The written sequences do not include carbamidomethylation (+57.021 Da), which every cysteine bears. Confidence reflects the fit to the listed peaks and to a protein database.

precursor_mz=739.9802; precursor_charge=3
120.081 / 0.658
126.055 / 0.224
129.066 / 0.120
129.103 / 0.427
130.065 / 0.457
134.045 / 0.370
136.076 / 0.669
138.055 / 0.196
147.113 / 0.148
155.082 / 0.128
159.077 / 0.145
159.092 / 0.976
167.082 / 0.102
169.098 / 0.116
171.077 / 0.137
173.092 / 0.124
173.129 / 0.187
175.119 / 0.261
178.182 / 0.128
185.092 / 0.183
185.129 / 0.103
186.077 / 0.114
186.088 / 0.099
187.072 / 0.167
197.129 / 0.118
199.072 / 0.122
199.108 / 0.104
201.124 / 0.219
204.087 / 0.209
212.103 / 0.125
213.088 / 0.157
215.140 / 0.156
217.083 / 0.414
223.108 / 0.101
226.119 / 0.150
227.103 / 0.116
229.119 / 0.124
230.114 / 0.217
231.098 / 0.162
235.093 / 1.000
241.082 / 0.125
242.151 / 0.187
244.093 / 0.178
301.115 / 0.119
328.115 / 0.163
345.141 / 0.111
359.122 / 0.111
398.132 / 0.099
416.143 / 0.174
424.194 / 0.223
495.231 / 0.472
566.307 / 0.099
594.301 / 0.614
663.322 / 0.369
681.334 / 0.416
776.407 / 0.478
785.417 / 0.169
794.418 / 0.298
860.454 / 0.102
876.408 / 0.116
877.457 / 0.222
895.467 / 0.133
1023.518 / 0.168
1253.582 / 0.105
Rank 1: ASAGHAVSITQDDGGADDWETD
Probability correct: 0.99
Next best: none in contention
Modified residues: none
Calculated mass: 2216.9094 Da
Precursor mass error: +4.2 ppm
Share of listed intensity explained: 60%
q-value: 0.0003
From protein: Src substrate cortactin (Cttn, Q60598)
Protein positions: 4-25
Protein's organism: Mus musculus
Observed mass: 2216.919 Da
Cleavage: one end was not made by the enzyme
Assigned peaks:
120.081 / 0.658 (?)
126.055 / 0.224 (?)
129.066 / 0.120 (internal AG)
129.103 / 0.427 (?)
130.065 / 0.457 (?)
134.045 / 0.370 (y1)
136.076 / 0.669 (?)
138.055 / 0.196 (?)
147.113 / 0.148 (?)
155.082 / 0.128 (?)
159.077 / 0.145 (b2)
159.092 / 0.976 (immonium W)
167.082 / 0.102 (?)
169.098 / 0.116 (?)
171.077 / 0.137 (?)
173.092 / 0.124 (?)
173.129 / 0.187 (internal SI-28)
175.119 / 0.261 (?)
178.182 / 0.128 (?)
185.092 / 0.183 (?)
185.129 / 0.103 (?)
186.077 / 0.114 (?)
186.088 / 0.099 (internal GGA)
187.072 / 0.167 (internal AD)
197.129 / 0.118 (internal IT-18)
199.072 / 0.122 (?)
199.108 / 0.104 (?)
201.124 / 0.219 (internal SI)
204.087 / 0.209 (?)
212.103 / 0.125 (b3-18)
213.088 / 0.157 (internal ET-18)
215.140 / 0.156 (internal IT)
217.083 / 0.414 (y2-18)
223.108 / 0.101 (?)
226.119 / 0.150 (?)
227.103 / 0.116 (?)
229.119 / 0.124 (?)
230.114 / 0.217 (b3)
231.098 / 0.162 (internal ET)
235.093 / 1.000 (y2)
241.082 / 0.125 (?)
242.151 / 0.187 (?)
244.093 / 0.178 (internal QD)
301.115 / 0.119 (internal DGGA)
328.115 / 0.163 (?)
345.141 / 0.111 (internal TQD)
359.122 / 0.111 (internal QDD)
398.132 / 0.099 (?)
416.143 / 0.174 (internal QDDG)
424.194 / 0.223 (b5)
495.231 / 0.472 (b6)
566.307 / 0.099 (a7)
594.301 / 0.614 (b7)
663.322 / 0.369 (b8-18)
681.334 / 0.416 (b8)
776.407 / 0.478 (b9-18)
785.417 / 0.169 (?)
794.418 / 0.298 (b9)
860.454 / 0.102 (?)
876.408 / 0.116 (?)
877.457 / 0.222 (b10-18)
895.467 / 0.133 (b10)
1023.518 / 0.168 (b11)
1253.582 / 0.105 (b13)

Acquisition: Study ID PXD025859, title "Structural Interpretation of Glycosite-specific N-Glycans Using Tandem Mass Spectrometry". Sample conditions: organism: Mus musculus; material: brain; treatment: sialidase. The proteins had been digested by trypsin. MS2 spectra: HCD, acquired on Orbitrap Fusion Lumos.